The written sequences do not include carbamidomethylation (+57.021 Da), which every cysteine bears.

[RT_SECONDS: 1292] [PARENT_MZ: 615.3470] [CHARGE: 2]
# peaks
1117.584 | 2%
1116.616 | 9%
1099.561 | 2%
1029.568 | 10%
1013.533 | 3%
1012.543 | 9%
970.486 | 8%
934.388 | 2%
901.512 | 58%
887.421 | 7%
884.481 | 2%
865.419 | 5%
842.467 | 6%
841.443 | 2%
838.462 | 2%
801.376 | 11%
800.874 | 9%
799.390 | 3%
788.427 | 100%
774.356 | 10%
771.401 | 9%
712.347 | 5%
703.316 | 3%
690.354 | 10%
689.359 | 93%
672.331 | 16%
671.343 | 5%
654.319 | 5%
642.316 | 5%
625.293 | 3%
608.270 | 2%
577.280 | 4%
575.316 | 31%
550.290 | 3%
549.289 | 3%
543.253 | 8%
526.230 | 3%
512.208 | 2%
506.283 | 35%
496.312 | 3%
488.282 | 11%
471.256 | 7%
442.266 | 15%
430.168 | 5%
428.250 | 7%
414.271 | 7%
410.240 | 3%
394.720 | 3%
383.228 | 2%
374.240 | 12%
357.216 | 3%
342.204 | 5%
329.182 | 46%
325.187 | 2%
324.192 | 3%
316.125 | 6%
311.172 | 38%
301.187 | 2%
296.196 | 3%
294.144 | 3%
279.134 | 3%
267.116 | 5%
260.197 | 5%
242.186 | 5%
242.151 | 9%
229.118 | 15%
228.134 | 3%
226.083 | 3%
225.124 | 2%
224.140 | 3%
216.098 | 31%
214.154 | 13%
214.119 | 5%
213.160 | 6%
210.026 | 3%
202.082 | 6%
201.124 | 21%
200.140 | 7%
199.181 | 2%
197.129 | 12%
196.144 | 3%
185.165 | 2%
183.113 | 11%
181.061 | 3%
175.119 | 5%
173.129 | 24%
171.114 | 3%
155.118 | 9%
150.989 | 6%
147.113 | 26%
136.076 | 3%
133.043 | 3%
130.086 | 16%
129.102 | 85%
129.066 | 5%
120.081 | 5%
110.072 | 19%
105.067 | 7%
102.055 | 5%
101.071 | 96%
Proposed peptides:
- LSQLVNSNNLK (confident, 99%)
Formula: C52H92N16O18 | Theoretical neutral mass: 1228.6776 Da | Mass error: +1.5 ppm | Explained intensity: 76% | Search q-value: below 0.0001 | Source protein: Carboxypeptidase A4 (CPA4, Q9UI42) | Stretches of unproven order: L1-S2
Annotation:
101.071,imm. Q
129.102,y1-H2O
130.086,y1-NH3
147.113,y1
173.129,a2
183.113,b2-H2O
185.165,internal LV-CO
200.140,internal NL-CO
201.124,b2
202.082,internal NS
213.160,internal LV
214.119,internal VN
214.154,internal QL-CO
216.098,internal SQ
228.134,internal NL
242.151,internal QL
242.186,y2-H2O
260.197,y2
301.187,a3
311.172,b3-H2O
316.125,internal NSN
329.182,b3
357.216,y3-NH3
374.240,y3
394.720,y7++
414.271,a4
428.250,internal SQLV
430.168,internal NSNN
442.266,b4
471.256,y4-NH3
488.282,y4
506.283,y9-H2O++
550.290,y10-NH3++
575.316,y5
671.343,y6-H2O
672.331,y6-NH3
689.359,y6
771.401,y7-NH3
788.427,y7
884.481,y8-NH3
901.512,y8
1012.543,y9-NH3
1029.568,y9

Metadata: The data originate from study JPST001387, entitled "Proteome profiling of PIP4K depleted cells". Sample origin: Homo sapiens. The proteins were cleaved with trypsin. Instrument of acquisition: Q Exactive.